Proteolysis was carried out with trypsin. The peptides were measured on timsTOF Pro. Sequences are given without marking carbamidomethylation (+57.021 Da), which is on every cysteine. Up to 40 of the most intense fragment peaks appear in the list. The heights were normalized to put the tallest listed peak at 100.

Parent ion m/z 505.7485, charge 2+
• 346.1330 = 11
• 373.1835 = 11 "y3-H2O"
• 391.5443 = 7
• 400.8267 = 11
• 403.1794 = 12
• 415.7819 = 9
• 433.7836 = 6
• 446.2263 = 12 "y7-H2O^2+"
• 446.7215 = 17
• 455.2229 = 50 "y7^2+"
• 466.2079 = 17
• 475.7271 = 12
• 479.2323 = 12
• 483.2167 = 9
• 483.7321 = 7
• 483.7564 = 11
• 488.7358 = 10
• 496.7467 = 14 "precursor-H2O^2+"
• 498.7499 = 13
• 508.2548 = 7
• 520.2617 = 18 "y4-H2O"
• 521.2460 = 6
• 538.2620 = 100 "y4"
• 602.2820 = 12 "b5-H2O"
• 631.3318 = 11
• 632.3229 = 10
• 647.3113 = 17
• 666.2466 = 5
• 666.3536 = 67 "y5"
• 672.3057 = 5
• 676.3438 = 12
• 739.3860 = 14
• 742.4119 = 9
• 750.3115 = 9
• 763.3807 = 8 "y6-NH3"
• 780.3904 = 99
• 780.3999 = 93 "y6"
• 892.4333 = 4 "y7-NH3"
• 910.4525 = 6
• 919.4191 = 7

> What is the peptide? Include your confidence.
TENKFESR
Posterior probability: 0.99